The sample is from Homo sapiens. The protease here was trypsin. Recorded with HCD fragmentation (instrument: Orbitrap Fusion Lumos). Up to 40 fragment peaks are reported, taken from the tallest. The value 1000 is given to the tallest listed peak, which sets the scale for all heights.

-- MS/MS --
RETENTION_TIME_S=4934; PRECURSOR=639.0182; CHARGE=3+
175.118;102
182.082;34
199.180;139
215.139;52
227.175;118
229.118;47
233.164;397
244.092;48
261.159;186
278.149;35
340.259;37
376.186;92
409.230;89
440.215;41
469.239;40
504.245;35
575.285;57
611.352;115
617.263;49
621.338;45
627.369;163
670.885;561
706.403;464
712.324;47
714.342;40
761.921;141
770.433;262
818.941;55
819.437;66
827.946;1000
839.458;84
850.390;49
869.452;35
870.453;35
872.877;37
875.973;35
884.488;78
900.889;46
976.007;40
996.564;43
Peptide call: FLDQASGSAVLLLRPGDR
Probability correct: 0.90
Modifications: none; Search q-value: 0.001; Stretches of unproven order: G7-D17
Ions assigned:
- y1, 175.118
- y12²⁺, 627.369
- y13²⁺, 670.885
- y14²⁺, 706.403
- y15²⁺, 770.433
- y16²⁺, 827.946
- y17²⁺, 884.488
- b2, 261.159
- b3, 376.186
- b4, 504.245
- b5, 575.285
- y15-NH3²⁺, 761.921
- y16-H2O²⁺, 818.941
- y16-NH3²⁺, 819.437
- y17-NH3²⁺, 875.973
- a2, 233.164
- internal LL-CO, 199.180
- internal LL, 227.175
- internal LD, 229.118
- internal DQ, 244.092
- internal LLL, 340.259